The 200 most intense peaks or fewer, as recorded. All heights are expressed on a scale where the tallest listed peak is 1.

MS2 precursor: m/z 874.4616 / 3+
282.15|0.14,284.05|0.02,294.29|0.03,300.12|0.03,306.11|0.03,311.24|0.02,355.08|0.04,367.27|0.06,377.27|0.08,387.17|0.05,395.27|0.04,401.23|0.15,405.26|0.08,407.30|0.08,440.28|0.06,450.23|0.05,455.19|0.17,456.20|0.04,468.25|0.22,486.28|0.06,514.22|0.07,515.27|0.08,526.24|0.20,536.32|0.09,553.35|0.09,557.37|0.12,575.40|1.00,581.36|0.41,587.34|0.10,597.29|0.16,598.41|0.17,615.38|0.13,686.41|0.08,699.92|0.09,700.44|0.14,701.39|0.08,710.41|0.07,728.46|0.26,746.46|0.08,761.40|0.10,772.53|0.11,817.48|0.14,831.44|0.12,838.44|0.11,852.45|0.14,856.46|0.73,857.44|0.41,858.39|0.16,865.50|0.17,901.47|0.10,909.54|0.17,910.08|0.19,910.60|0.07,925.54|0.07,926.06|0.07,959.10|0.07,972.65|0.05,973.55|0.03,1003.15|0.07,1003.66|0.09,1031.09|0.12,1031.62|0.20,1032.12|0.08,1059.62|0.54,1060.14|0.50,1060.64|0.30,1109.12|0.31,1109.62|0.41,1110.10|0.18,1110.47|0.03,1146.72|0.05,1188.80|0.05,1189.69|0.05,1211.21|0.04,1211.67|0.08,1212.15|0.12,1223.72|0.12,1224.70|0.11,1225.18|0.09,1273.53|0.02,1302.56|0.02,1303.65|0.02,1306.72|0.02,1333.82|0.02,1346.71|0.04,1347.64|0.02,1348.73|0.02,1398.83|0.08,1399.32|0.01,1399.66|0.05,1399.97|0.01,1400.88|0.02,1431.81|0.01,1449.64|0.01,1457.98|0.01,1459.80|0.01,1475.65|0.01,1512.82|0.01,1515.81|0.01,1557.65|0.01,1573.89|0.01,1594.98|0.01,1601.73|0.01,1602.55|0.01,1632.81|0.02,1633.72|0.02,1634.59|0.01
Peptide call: VTGFVGGSVGKPHPLSEAEANAILDR
Probability correct: 99%
Molecular formula: C115H185N33O37
Theoretical neutral mass: 2620.3609 Da
Error: +0.8 ppm
Explained intensity: 20%
Backbone bonds with an ion: 12 of 25
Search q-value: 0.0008
Observed mass: 2620.363 Da
Residues whose order the peaks leave open: V1-T2, G3-F4, G7-S8, G10-K11, P12-H13, P14-S16, E17-A18, A20-N21, A22-R26
Labelled peaks: 294.29: y(5)++, 377.27: a(4), 405.26: b(4), 486.28: b(5)-H2O, 587.34: y(5), 699.92: y(13)++, 761.40: b(16)++, 772.53: y(7), 901.47: y(8), 909.54: y(17)++, 925.54: b(19)++, 959.10: y(18)++, 1031.09: y(20)++, 1059.62: y(21)++, 1109.12: y(22)++, 1211.21: y(24)++, 1223.72: b(13), 1224.70: b(13) isotope, 1398.83: y(13), 1632.81: y(15), 1633.72: y(15) isotope

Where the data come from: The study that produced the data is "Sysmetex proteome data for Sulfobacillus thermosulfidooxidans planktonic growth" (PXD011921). Sample conditions: organism: Sulfobacillus thermosulfidooxidans; strain: DSM 9293; genome: GCF_900176145.1; material: planktonic cells. The protease here was trypsin. Source instrument: LTQ Orbitrap Elite. Fragments were measured at unit resolution, so match them within 0.5 m/z.